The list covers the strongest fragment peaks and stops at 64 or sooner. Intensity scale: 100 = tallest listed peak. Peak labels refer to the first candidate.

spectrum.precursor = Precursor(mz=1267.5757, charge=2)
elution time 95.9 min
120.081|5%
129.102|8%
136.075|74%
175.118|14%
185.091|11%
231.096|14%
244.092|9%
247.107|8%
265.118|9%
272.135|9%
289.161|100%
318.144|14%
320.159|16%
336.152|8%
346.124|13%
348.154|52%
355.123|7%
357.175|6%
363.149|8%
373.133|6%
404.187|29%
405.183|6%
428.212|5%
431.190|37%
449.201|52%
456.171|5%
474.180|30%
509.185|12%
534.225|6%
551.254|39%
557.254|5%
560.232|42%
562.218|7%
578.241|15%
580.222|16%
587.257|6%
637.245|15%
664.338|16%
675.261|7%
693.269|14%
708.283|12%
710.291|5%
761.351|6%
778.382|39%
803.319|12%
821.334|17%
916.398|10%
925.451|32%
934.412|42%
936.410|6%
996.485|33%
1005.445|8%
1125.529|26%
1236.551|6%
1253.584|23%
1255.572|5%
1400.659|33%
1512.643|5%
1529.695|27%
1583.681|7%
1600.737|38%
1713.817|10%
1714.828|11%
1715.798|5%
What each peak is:
175.118	y1 +R
289.161	y2 +N
404.187	y3 +D
551.254	y4 +F
664.338	y5 +L
778.382	y6 +N
925.451	y7 +F
996.485	y8 +A
1125.529	y9 +E
1253.584	y10 +Q
1400.659	y11 +F
1529.695	y12 +E
1600.737	y13 +A
1713.817	y14 +L
185.091	b2 +[Acetyl]-AA
348.154	b3 +Y
449.201	b4 +T
578.241	b5 +E
693.269	b6 +D
821.334	b7 +Q
934.412	b8 +L
1005.445	b9 +A
272.135	y2-NH3
534.225	y4-NH3
761.351	y6-NH3
1236.551	y10-NH3
431.190	b4-H2O
560.232	b5-H2O
675.261	b6-H2O
803.319	b7-H2O
916.398	b8-H2O
320.159	a3
231.096	int. TE
244.092	int. DQ
247.107	int. YT-H2O
265.118	int. YT
318.144	int. AYT-H2O
336.152	int. AYT
346.124	int. TED
355.123	int. EDQ-H2O
357.175	int. DQL
373.133	int. EDQ
428.212	int. DQLA
474.180	int. TEDQ
509.185	int. YTED
120.081	imm F
136.075	imm Y
1714.828	y14 isotope
Suggested sequence: [Acetyl]-AAYTEDQLAEFQEAFNLFDNR, probability 99%
Chemical formula: C113H160N28O39
Precursor error: -1.1 ppm
Share of listed intensity explained: 90%
Backbone bonds with an ion: 19 of 20
From protein: Myosin-2 essential light chain (Mlc-c, P54357)
Residues: 2-22
Species: Drosophila melanogaster
Precursor neutral mass: 2533.137 Da
Stretches of unproven order: A1-A2

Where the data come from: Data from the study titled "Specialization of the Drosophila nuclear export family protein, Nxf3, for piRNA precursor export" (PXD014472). Material from Drosophila melanogaster was analysed. The study asks how piRNA precursors from dual-strand clusters in Drosophila ovaries are exported from the nucleus, and identifies Bootlegger and Nxf3 as required factors. Nxf3 was immunoprecipitated from wild-type ovaries and its co-purifying proteins were identified by mass spectrometry. The protein sample was treated with trypsin for digestion. Instrument and fragmentation method: Q Exactive HF, HCD.